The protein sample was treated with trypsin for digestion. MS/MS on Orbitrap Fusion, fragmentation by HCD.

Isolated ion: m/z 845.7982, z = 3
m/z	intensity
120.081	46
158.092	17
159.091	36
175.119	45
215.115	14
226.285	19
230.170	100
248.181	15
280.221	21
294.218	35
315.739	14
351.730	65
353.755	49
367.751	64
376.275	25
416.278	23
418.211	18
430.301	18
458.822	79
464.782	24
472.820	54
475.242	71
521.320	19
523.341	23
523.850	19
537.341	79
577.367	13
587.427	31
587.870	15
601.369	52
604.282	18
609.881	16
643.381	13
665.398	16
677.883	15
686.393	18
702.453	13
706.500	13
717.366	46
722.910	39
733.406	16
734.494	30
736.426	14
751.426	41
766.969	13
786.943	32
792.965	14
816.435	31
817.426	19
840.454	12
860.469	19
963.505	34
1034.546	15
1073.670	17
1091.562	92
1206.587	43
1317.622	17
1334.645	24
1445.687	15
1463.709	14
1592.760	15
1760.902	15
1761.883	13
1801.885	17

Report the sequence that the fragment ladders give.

For precursor m/z 845.7982 and charge 3+: neutral mass 2534.373 Da.

y ions, from the C-terminus, starting at water plus a proton (19.018):
y1 175.119: +156.101 = R
y? 475.242: +300.123 = tentatively H + Y, or N + W, order unknown
y? 604.282: +129.040 = E
y? 717.366: +113.084 = L/I
y? 816.435: +99.069 = V
y? 963.505: +147.070 = F
y? 1034.546: +71.041 = A
y? 1091.562: +57.016 = G
y? 1206.587: +115.025 = D
y? 1334.645: +128.058 = Q
y? 1801.885: +467.240 = a gap (residues unknown)
From the last y ion up to MH+: 733.50 = tentatively F + K(+229.16), after taking off the terminal +229.16, order unknown

b series | from N-terminus | start H+ (1.007):
b1 587.427: +586.420 = K(+229.16) with the terminal +229.16
b2 734.494: +147.067 = F
b? 1073.670: +339.176 = a gap (residues unknown)

Across the two ladders, b 1073.670 to the complement of y 1334.645: 128.07 = Q

Reading, N- to C-terminus: [TMT6plex]-K[TMT6plex]F[gap 339.176]QQDGAFVLE[gap 300.123]R (unresolved stretches are given as masses). Read L as L or I.

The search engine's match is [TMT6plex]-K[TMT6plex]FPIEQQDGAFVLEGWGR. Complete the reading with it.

339.176: PIE, 339.179 by calculation
300.123: GWG, 300.122 by calculation
Calculated mass 2534.369 Da; observed 2534.373 Da.

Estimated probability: 0.99
Fragment ions: y1 at 175.119, y4 at 475.242, y5 at 604.282, y6 at 717.366, y7 at 816.435, y8 at 963.505, y9 at 1034.546, y10 at 1091.562, y11 at 1206.587, y12 at 1334.645, y16 at 1801.885, b1 at 587.427, b1^2 at 294.218, b2 at 734.494, b2^2 at 367.751, b3^2 at 416.278, b4^2 at 472.820, b5 at 1073.670, b5^2 at 537.341, b6^2 at 601.369, b7^2 at 665.398, b8^2 at 722.910, b9^2 at 751.426, b10^2 at 786.943, b11^2 at 860.469, y1-17 at 158.092, y2-17 at 215.115, y12-17 at 1317.622, y13-17 at 1445.687, a2 at 706.500, imm F at 120.081, imm W at 159.091, tag ion at 230.170